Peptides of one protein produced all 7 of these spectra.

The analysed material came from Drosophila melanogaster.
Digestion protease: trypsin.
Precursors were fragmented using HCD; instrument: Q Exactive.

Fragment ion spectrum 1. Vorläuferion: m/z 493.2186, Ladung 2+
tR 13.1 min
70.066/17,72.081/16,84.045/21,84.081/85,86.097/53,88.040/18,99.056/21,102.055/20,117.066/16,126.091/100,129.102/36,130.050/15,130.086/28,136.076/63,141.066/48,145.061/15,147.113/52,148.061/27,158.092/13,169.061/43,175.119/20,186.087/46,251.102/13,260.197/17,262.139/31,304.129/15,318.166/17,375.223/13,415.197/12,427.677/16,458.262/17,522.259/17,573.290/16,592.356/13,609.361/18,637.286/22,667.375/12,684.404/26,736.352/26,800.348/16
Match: ANYDM(+15.99)LDK 99%
Fragment annotation: y1 +K 147.113, y2 +D 262.139, y3 +L 375.223, y4 +M(+15.99) 522.259, y5 +D 637.286, y6 +Y 800.348, b2 +AN 186.087, y1-H2O 129.102, y1-NH3 130.086, y4-CH4SO 458.262, y5-CH4SO 573.290, y6-CH4SO 736.352, b2-NH3 169.061, a2 158.092, imm. K-NH3 84.081, imm. L/I 86.097, imm. D 88.040, imm. Y 136.076

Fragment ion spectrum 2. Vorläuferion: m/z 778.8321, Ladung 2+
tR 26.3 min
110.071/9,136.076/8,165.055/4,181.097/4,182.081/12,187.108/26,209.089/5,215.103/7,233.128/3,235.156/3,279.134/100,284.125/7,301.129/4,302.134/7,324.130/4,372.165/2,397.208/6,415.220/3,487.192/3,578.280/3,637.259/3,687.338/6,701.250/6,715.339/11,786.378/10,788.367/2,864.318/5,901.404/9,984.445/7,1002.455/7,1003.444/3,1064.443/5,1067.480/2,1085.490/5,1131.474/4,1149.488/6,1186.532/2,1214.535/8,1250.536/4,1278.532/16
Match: DVSIYHADTM(+15.99)EPY 99%
Fragment annotation: y1 +Y 182.081, y2 +P 279.134, b2 +DV 215.103, b3 +S 302.134, b4 +I 415.220, b5 +Y 578.280, b6 +H 715.339, b7 +A 786.378, b8 +D 901.404, b9 +T 1002.455, b10 +M(+15.99) 1149.488, b11 +E 1278.532, b3-H2O 284.125, b4-H2O 397.208, b9-H2O 984.445, b10-CH4SO 1085.490, b10-H2O 1131.474, b11-CH4SO 1214.535, a2 187.108, a11 1250.536, int YH 301.129, int HAD 324.130, int YHA 372.165, int YHAD 487.192, imm. H 110.071, imm. Y 136.076

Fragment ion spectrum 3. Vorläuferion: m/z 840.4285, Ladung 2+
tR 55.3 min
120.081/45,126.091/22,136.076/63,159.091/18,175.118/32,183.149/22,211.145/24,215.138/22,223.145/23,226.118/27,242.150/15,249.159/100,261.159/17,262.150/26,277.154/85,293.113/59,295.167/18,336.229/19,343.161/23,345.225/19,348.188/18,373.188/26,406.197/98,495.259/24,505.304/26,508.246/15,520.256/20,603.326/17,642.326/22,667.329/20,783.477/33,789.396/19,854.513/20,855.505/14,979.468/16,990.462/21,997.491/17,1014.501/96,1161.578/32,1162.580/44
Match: IYEIFPQFFFNSK 99%
Fragment annotation: y3 +NSK 348.188, y4 +F 495.259, y5 +F 642.326, y6 +F 789.396, y8 +PQ 1014.501, y9 +F 1161.578, b2 +IY 277.154, b3 +E 406.197, y8-NH3 997.491, a2 249.159, int PQ 226.118, int IF 261.159, int YE 293.113, int FPQ 373.188, int FPQF 520.256, int PQFFF 667.329, imm. F 120.081, imm. Y 136.076, y9 iso1 1162.580

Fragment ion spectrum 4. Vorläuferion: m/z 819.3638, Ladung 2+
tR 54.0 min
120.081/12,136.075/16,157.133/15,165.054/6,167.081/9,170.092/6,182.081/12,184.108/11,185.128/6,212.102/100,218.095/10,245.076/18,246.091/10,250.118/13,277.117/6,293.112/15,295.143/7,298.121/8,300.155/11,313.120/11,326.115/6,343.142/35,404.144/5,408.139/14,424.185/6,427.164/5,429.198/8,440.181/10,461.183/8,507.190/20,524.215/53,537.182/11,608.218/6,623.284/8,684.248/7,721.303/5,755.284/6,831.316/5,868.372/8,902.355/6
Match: AIDEYEFFVPNMY 99%
Fragment annotation: y1 +Y 182.081, y2 +M 313.120, y3 +N 427.164, y4 +P 524.215, y5 +V 623.284, b2 +AI 185.128, b3 +D 300.155, b4 +E 429.198, b6 +YE 721.303, b7 +F 868.372, y4-NH3 507.190, a2 157.133, int PNM 343.142, int DEY 408.139, int EFF 424.185, int YEF 440.181, int DEYE 537.182, imm. F 120.081, imm. Y 136.075

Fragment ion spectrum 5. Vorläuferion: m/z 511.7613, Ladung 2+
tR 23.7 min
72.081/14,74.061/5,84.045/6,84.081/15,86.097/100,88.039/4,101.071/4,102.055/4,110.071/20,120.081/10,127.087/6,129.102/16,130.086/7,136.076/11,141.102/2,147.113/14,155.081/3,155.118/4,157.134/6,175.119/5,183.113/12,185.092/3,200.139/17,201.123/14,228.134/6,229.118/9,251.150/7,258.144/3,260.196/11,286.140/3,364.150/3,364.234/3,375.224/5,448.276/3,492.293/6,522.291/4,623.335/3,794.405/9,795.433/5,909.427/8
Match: LDGNTFDLK 99%
Fragment annotation: y1 +K 147.113, y2 +L 260.196, y3 +D 375.224, y4 +F 522.291, y5 +T 623.335, y7 +GN 794.405, y8 +D 909.427, b2 +LD 229.118, b3 +G 286.140, y1-H2O 129.102, y1-NH3 130.086, a2 201.123, a3 258.144, int TFD 364.150, imm. T 74.061, imm. K-NH3 84.081, imm. L/I 86.097, imm. D 88.039, imm. F 120.081

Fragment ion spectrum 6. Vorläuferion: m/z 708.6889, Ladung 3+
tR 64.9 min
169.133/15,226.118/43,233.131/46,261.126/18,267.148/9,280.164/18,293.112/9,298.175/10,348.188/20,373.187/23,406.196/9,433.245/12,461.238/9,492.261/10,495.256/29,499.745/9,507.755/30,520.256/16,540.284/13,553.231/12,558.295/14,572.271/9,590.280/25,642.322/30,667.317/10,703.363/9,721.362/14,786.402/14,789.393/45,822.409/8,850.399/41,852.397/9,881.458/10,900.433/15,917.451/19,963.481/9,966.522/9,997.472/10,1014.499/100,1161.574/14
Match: M(+15.99)LPSIYEIFPQFFFNSK 99%
Fragment annotation: y3 +NSK 348.188, y4 +F 495.256, y5 +F 642.322, y6 +F 789.393, y7 +Q 917.451, y8 +P 1014.499, y8^2 507.755, y9 +F 1161.574, b2 +M(+15.99)L 261.126, b5 +PSI 558.295, b6 +Y 721.362, b7 +E 850.399, b8 +I 963.481, y7-NH3 900.433, y8-NH3 997.472, b5-H2O 540.284, b7-CH4SO 786.402, a2 233.131, a7 822.409, int PQ 226.118, int LPS-H2O 280.164, int YE 293.112, int LPS 298.175, int FPQ 373.187, int IYE 406.196, int PSIY 461.238, int FPQF 520.256, int PSIYE 590.280, int PSIYEI 703.363

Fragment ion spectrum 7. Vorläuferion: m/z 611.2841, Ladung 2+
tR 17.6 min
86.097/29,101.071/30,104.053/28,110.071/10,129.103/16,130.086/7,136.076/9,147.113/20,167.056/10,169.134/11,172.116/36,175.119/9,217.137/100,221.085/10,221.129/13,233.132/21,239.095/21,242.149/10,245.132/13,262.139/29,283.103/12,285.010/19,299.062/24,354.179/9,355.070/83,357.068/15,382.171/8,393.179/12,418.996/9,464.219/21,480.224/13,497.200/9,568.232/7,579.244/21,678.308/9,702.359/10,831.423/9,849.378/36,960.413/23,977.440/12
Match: MLQGNVDAMDK 99%
Fragment annotation: y1 +K 147.113, y2 +D 262.139, y3 +M 393.179, y4 +A 464.219, y5 +D 579.244, y6 +V 678.308, y8 +GN 849.378, y9 +Q 977.440, b2 +ML 245.132, y1-H2O 129.103, y1-NH3 130.086, y9-H2O^2 480.224, a2 217.137, int LQ 242.149, imm. L/I 86.097, imm. Q 101.071, imm. M 104.053

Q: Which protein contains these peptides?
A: Larval serum protein 1 beta chain (Lsp1beta, P11996).

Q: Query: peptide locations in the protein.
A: MLPSIYEIFPQFFFNSK (156-172), IYEIFPQFFFNSK (160-172), LDGNTFDLK (311-319), ANYDMLDK (388-395), MLQGNVDAMDK (434-444), AIDEYEFFVPNMY (735-747), DVSIYHADTMEPY (750-762).

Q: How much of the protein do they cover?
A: Covered residues: 71/789 (9%).